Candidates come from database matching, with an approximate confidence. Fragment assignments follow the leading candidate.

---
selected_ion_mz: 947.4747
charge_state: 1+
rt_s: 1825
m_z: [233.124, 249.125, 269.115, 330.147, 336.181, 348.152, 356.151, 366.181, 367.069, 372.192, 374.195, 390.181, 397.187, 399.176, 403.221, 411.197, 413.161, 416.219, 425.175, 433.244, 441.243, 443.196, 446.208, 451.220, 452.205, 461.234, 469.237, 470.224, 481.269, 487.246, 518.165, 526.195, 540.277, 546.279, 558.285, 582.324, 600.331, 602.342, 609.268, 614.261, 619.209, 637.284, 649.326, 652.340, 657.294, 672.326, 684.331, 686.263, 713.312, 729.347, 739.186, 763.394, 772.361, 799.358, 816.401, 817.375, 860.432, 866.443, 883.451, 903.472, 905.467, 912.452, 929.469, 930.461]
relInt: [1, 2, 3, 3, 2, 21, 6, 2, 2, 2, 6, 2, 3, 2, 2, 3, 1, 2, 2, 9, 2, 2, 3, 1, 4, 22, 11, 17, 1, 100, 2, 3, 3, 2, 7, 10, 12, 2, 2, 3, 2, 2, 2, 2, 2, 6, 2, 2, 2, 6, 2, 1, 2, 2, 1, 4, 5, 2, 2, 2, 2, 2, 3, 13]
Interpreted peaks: y(5)+ (487.246), y(6)+ (600.331), y(7)+ (763.394), y(8)+ (860.432), b(3)+ (348.152), b(4)+ (461.234), b(5)+ (558.285), b(6)+ (672.326), b(7)+ (729.347), y(5)-H2O+ (469.237), y(5)-NH3+ (470.224), y(6)-H2O+ (582.324), b(5)-H2O+ (540.277), b(8)-NH3+ (799.358), a(4)+ (433.244), precursor-H2O+ (929.469), int PNGS (356.151)
Candidate sequences:
- SPYLPNGSL (99%)
Modifications: none
Molecular formula: C43H66N10O14
Theoretical neutral mass: 946.4760 Da
Explained intensity: 67%
Bond coverage: 7 of 8
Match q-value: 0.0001
Source protein: Transcription factor 7-like 2 (TCF7L2, Q9NQB0)
Protein's organism: Homo sapiens
Neutral mass: 946.467 Da

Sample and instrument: In terms of species, the sample is from Homo sapiens. Pleural effusion cells lysed; HLA class I complexes immunoprecipitated with W6/32 on Protein A resin, eluted with 10% acetic acid, filtered through a 5 kDa cutoff; Evosep One Whisper 20 SPD, timsTOF Pro 2 DDA with iRT peptides. Take into account that no protease digestion was applied to these peptides. Spectrometer: Bruker Daltonics timsTOF series.